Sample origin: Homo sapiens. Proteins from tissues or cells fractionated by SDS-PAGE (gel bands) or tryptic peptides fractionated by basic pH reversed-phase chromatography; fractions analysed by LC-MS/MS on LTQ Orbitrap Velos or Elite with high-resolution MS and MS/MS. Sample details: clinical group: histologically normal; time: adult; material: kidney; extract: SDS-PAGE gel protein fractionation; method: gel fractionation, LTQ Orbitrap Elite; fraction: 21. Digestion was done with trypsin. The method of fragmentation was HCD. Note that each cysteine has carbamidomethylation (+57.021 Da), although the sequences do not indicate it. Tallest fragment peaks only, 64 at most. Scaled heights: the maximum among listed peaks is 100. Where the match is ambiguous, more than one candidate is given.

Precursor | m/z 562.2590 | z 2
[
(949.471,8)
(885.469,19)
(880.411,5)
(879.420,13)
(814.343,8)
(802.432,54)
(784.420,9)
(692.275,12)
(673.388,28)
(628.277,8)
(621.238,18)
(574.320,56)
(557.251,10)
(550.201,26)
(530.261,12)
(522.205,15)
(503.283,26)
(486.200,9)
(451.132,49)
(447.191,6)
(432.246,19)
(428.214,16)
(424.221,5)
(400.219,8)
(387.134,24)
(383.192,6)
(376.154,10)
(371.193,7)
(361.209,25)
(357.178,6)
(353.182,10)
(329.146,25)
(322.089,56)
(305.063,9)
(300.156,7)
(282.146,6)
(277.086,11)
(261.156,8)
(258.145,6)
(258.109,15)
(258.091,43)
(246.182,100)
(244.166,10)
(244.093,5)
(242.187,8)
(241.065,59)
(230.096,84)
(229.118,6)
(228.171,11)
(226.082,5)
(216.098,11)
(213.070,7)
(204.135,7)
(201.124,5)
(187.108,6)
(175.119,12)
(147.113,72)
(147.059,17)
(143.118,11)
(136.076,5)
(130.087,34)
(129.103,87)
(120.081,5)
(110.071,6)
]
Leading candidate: (+43.01)-MM(+15.99)EVAAADVK [fairly high, 95%]
PTMs: carbamylation on the N-terminus and oxidation on M2
Elemental formula: C45H78N12O17S2
Calculated monoisotopic mass: 1122.5049 Da
Intensity explained: 74%
Bond coverage: 9 of 9
Protein: Cytosolic non-specific dipeptidase (CNDP2, Q96KP4)
Measured neutral mass: 1122.503 Da
Order not fixed by the main ion series: none
Explained peaks:
m/z 147.113: y1
m/z 246.182: y2
m/z 361.209: y3
m/z 432.246: y4
m/z 503.283: y5
m/z 574.320: y6
m/z 673.388: y7
m/z 802.432: y8
m/z 949.471: y9
m/z 322.089: b2
m/z 451.132: b3
m/z 550.201: b4
m/z 621.238: b5
m/z 692.275: b6
m/z 129.103: y1-H2O
m/z 130.087: y1-NH3
m/z 228.171: y2-H2O
m/z 784.420: y8-H2O
m/z 885.469: y9-CH4SO
m/z 258.091: b2-CH4SO
m/z 387.134: b3-CH4SO
m/z 486.200: b4-CH4SO
m/z 628.277: b6-CH4SO
m/z 814.343: b8-CH4SO
m/z 147.059: a1
m/z 522.205: a4
m/z 530.261: prec-CH4SO^2+
m/z 201.124: int(EV-CO)
m/z 229.118: int(EV)
m/z 258.109: int(AAD)
m/z 277.086: int(M(+15.99)E)
m/z 282.146: int(EVA-H2O)
m/z 300.156: int(EVA)
m/z 329.146: int(AAAD)
m/z 357.178: int(AADV)
m/z 371.193: int(EVAA)
m/z 376.154: int(M(+15.99)EV)
m/z 447.191: int(M(+15.99)EVA)